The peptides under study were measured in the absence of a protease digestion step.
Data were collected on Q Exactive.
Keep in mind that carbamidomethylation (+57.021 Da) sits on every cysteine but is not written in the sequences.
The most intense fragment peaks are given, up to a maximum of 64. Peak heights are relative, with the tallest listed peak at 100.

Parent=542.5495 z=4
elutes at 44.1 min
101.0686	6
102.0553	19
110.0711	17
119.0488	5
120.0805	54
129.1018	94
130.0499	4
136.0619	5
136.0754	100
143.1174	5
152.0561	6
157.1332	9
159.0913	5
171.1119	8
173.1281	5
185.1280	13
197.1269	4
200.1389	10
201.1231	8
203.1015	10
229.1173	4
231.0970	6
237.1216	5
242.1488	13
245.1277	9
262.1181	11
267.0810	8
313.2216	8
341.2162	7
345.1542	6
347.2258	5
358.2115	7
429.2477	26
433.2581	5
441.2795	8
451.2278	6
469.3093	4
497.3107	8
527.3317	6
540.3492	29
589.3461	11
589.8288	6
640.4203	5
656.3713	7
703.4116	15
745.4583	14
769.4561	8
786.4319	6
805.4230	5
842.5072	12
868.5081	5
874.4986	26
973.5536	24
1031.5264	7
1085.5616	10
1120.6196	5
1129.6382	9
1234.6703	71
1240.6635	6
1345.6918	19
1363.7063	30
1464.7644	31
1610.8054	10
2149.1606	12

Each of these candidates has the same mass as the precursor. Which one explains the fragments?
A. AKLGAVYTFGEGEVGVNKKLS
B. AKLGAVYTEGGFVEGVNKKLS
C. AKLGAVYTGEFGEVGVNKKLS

Choice B (AKLGAVYTEGGFVEGVNKKLS). The number of matched b and y ions is 11 for A, 14 for B and 11 for C.

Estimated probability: 0.99
Marked peaks:
- imm E, 102.0553
- imm F, 120.0805
- imm Y, 136.0754
- internal-LG-CO, 143.1174
- internal-LG, 171.1119
- y5+++, 197.1269
- b2, 200.1389
- y2-H2O, 201.1231
- internal-TE-CO, 203.1015
- internal-VE, 229.1173
- internal-TE, 231.0970
- internal-LGA, 242.1488
- internal-GGF, 262.1181
- b3, 313.2216
- internal-LGAV, 341.2162
- y3, 347.2258
- b5, 441.2795
- b6, 540.3492
- b7, 703.4116
- y7, 745.4583
- y15-H2O++, 805.4230
- y8, 874.4986
- y9, 973.5536
- y10, 1120.6196
- y12, 1234.6703
- y13-H2O, 1345.6918
- y13, 1363.7063
- y14, 1464.7644
- y15-NH3, 1610.8054